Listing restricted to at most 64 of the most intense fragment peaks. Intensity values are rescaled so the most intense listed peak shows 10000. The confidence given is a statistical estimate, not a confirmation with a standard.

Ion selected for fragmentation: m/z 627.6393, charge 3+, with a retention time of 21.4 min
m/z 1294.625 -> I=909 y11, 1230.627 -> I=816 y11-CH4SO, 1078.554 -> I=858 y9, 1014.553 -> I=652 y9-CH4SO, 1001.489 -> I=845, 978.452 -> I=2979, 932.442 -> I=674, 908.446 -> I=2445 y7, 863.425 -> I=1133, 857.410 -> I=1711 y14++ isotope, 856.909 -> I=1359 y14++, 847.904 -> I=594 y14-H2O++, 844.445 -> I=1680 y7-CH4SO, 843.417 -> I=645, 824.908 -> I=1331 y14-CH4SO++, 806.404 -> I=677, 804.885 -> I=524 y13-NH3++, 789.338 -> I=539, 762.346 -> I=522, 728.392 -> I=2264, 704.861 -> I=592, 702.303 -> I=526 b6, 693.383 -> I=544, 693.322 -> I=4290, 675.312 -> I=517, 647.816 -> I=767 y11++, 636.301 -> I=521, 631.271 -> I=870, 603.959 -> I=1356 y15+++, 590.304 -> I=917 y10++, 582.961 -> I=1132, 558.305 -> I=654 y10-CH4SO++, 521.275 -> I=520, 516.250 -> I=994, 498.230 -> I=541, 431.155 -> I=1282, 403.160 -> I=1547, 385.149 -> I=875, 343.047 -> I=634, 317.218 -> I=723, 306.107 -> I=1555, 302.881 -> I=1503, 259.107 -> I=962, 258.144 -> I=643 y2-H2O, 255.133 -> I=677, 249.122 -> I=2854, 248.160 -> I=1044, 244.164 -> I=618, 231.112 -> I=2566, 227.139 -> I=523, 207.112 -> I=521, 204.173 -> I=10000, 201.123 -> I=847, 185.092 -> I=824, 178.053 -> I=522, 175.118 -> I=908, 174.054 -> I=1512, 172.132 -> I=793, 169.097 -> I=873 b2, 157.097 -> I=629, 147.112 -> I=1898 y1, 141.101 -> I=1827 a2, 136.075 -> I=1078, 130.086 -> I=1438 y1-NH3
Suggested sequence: APSW(+31.99)IDTGLSEM(+15.99)RLEK, probability 0.40

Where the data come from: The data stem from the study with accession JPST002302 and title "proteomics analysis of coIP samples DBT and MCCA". The sample comes from Mus musculus. Enzymatic digestion was performed using trypsin. MS/MS on Q Exactive, fragmentation by HCD.